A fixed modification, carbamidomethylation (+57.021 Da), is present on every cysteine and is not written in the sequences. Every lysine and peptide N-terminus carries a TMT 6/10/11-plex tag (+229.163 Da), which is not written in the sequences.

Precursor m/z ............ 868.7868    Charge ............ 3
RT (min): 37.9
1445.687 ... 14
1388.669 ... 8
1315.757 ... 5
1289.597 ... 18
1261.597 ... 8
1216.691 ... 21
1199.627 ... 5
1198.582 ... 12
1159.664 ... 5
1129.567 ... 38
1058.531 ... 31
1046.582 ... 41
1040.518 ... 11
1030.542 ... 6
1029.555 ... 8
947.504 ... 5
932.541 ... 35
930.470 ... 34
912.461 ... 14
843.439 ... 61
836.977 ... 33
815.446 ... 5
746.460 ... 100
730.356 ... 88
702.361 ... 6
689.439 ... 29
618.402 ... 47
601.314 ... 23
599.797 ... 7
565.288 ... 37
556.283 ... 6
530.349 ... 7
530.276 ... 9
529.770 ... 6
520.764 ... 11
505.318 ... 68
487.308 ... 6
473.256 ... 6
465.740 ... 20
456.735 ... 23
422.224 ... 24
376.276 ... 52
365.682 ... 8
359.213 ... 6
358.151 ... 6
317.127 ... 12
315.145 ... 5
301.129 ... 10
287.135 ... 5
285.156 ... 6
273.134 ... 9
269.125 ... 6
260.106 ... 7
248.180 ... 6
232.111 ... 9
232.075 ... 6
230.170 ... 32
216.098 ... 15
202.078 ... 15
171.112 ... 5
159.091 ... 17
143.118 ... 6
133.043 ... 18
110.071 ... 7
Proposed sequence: ENGAELSQACVGINWGAIEK - high, 99%
Modifications: only the fixed ones
Molecular formula: C107[13C]8H184N28[15N]2O36S
Calculated mass: 2603.3419 Da
Precursor error: -1.3 ppm
Share of listed intensity explained: 81%
Cleavages seen: 19 of 19
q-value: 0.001
Neutral mass: 2603.339 Da
Stretches of unproven order: none
Ion assignments:
1445.687 ... 14 <b12>
1388.669 ... 8 <b11>
1315.757 ... 5 <y10>
1289.597 ... 18 <b10>
1261.597 ... 8 <a10>
1216.691 ... 21 <y9>
1199.627 ... 5 <none>
1198.582 ... 12 <none>
1159.664 ... 5 <y8>
1129.567 ... 38 <b9>
1058.531 ... 31 <b8>
1046.582 ... 41 <y7>
1040.518 ... 11 <b8-H2O>
1030.542 ... 6 <a8>
1029.555 ... 8 <y7-NH3>
947.504 ... 5 <none>
932.541 ... 35 <y6>
930.470 ... 34 <b7>
912.461 ... 14 <b7-H2O>
843.439 ... 61 <b6>
836.977 ... 33 <none>
815.446 ... 5 <a6>
746.460 ... 100 <y5>
730.356 ... 88 <b5>
702.361 ... 6 <a5>
689.439 ... 29 <y4>
618.402 ... 47 <y3>
601.314 ... 23 <b4>
599.797 ... 7 <none>
565.288 ... 37 <none>
556.283 ... 6 <none>
530.349 ... 7 <none>
530.276 ... 9 <b3>
529.770 ... 6 <none>
520.764 ... 11 <none>
505.318 ... 68 <y2>
487.308 ... 6 <y2-H2O>
473.256 ... 6 <b2>
465.740 ... 20 <none>
456.735 ... 23 <none>
422.224 ... 24 <none>
376.276 ... 52 <y1>
365.682 ... 8 <none>
359.213 ... 6 <b1>
358.151 ... 6 <int. NWG>
317.127 ... 12 <int. CVG>
315.145 ... 5 <int. WGA>
301.129 ... 10 <int. NW>
287.135 ... 5 <int. SQA>
285.156 ... 6 <int. GIN>
273.134 ... 9 <int. NW-CO>
269.125 ... 6 <int. SQA-H2O>
260.106 ... 7 <int. CV>
248.180 ... 6 <none>
232.111 ... 9 <int. CV-CO>
232.075 ... 6 <int. AC>
230.170 ... 32 <whole tag>
216.098 ... 15 <int. SQ>
202.078 ... 15 <none>
171.112 ... 5 <int. GI>
159.091 ... 17 <Imm-W>
143.118 ... 6 <int. GI-CO>
133.043 ... 18 <Imm-C(cam)>
110.071 ... 7 <none>

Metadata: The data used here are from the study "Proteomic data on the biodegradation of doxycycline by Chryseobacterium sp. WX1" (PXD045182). Species sampled: Chryseobacterium sp. P567. Digestion was done with trypsin. The peptide ions were fragmented by HCD; the mass spectrometer was Orbitrap Exploris 480.